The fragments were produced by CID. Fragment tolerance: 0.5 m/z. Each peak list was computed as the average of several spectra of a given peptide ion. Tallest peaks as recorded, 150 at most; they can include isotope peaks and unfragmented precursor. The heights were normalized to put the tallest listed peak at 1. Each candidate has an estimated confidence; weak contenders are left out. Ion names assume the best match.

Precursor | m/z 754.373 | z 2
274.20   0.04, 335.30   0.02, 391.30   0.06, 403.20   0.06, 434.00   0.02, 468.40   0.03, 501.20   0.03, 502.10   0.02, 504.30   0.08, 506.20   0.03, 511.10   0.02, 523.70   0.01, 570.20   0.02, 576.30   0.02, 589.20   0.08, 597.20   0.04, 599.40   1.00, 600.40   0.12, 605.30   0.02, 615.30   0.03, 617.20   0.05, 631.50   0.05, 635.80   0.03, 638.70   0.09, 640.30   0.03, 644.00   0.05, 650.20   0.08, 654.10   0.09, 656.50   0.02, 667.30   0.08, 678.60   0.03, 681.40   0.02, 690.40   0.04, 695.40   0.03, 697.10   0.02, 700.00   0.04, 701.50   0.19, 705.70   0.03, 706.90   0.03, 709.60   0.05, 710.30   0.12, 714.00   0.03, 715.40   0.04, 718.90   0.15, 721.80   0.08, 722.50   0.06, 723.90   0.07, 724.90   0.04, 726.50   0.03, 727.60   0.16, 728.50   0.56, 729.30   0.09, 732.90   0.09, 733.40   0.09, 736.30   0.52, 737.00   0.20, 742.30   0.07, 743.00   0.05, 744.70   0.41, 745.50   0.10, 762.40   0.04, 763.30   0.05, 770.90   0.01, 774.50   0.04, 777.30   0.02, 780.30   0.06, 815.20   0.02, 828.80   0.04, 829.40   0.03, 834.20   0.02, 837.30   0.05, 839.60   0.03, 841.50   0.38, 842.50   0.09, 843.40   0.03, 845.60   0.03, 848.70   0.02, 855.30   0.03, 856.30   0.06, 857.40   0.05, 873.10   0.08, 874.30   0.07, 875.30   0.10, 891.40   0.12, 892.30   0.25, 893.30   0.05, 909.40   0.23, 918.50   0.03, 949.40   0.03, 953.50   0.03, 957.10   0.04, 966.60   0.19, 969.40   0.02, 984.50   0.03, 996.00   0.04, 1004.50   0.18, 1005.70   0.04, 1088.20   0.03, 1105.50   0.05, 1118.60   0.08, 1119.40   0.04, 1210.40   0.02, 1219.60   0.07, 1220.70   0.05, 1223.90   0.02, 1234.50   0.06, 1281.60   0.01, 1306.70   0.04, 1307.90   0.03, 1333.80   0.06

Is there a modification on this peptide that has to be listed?
No, there is none to report.

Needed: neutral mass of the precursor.
That works out to 1506.731 Da: (m/z − 1.00728) × 2.

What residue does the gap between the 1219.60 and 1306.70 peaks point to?
Measured gap 87.10 versus residue mass 87.03: a match to serine (S).

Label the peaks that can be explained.
ion	m/z
y2 +VR	274.20
y3 +E	403.20
y5 +PV	599.40
y6 +E	728.50
y7 +L	841.50
y8 +Y	1004.50
y9 +N	1118.60
y10 +T	1219.60
y11 +S	1306.70
y11²⁺	654.10
b5	504.30
b6 +Y	667.30
b7 +L	780.30
b8 +E	909.40
b10 +PV	1105.50
b11 +E	1234.50
y6-H2O	710.30
b6-NH3	650.20
b7-H2O	762.40
b7-NH3	763.30
b8-H2O	891.40
b8-NH3	892.30
y5+i	600.40
y7+i	842.50
b8-NH3+i	893.30
y9+i	1119.40
y10+i	1220.70

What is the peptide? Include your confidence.
NSSTNYLEPVEVR
Posterior probability: 99%

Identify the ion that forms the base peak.
Identity of m/z 599.40: y5 - the last 5 residues (PVEVR), charge 1+.

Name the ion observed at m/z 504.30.
mz=504.30; ion=b5; description=the first 5 residues (NSSTN), charge 1+